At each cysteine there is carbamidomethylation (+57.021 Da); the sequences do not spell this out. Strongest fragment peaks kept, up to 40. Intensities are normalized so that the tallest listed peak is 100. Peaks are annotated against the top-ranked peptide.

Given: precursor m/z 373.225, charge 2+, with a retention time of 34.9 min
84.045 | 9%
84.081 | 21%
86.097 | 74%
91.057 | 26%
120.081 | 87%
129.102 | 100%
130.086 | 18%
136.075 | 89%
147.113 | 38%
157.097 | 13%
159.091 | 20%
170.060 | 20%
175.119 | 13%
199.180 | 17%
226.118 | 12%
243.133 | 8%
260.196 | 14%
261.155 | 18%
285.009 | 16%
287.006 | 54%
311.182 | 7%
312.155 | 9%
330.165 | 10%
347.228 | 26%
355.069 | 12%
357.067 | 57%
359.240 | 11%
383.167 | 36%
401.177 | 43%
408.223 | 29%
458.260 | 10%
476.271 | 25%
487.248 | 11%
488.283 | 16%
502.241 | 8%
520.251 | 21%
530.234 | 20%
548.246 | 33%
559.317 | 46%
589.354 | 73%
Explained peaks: 147.11 [y1] | 260.20 [y2] | 347.23 [y3] | 476.27 [y4] | 589.35 [y5] | 157.10 [b2] | 130.09 [y1-NH3] | 458.26 [y4-H2O] | 129.10 [a2] | 312.16 [int. IES-H2O] | 330.17 [int. IES] | 84.05 [imm(E-H2O)] | 84.08 [imm(K-NH3)] | 86.10 [imm(L/I)]
Match: GVIESLK, firm, 99%
Modifications: none
Elemental formula: C33H60N8O11
Theoretical neutral mass: 744.4382 Da
Backbone bonds with an ion: 5 of 6
Source protein: Isocitrate dehydrogenase [NAD] subunit, mitochondrial (A0A3Q0KCX7)
Organism: Schistosoma mansoni
Observed mass: 744.435 Da

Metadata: Sample species: Schistosoma mansoni. The sample: material: esophageal fragment of adult worm; time: adult, 45 days after mouse infection. The enzyme used for digestion was trypsin. Instrument for these spectra: Q Exactive HF.